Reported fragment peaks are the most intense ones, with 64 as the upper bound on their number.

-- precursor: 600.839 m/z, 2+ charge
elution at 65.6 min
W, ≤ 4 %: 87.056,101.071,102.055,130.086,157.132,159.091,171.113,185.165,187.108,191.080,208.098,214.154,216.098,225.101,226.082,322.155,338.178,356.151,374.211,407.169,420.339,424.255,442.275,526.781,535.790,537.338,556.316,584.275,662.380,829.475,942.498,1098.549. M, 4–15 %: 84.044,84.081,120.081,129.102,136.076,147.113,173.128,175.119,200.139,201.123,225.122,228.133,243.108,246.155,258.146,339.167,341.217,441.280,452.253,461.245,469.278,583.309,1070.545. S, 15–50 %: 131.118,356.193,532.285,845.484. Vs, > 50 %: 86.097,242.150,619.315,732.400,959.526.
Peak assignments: 175.12 y1 | 246.16 y2 | 374.21 y3 | 461.25 y4 | 532.29 y5 | 619.32 y6 | 732.40 y7 | 845.48 y8 | 959.53 y9 | 242.15 b2 | 356.19 b3 | 469.28 b4 | 942.50 y9-NH3 | 225.12 b2-NH3 | 338.18 b3-H2O | 339.17 b3-NH3 | 452.25 b4-NH3 | 214.15 a2 | 441.28 a4 | 173.13 LS-CO internal | 200.14 NL-CO internal | 201.12 LS internal | 216.10 SQ internal | 228.13 NL internal | 243.11 QN internal | 341.22 NLL internal | 84.04 immonium Q-NH3 | 86.10 immonium L/I | 87.06 immonium N | 101.07 immonium Q
Peptide: LQNLLSASQAR
Estimated probability: 0.99
Modifications: none
Chemical formula: C50H89N17O17
Source protein: Fumarylacetoacetase (FAH, A5PKH3)
Position in protein: 85-95
Taxon: Bos taurus
Cleavage: one end was not made by the enzyme

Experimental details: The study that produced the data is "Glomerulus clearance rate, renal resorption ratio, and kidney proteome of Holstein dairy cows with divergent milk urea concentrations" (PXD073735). The sample under study is from Bos taurus. The sample: strain: German Holstein; material: kidney cortex and medulla; medium: total mixed ration, 15% crude protein. Protein digestion was performed with trypsin. Instrument | Q Exactive HF.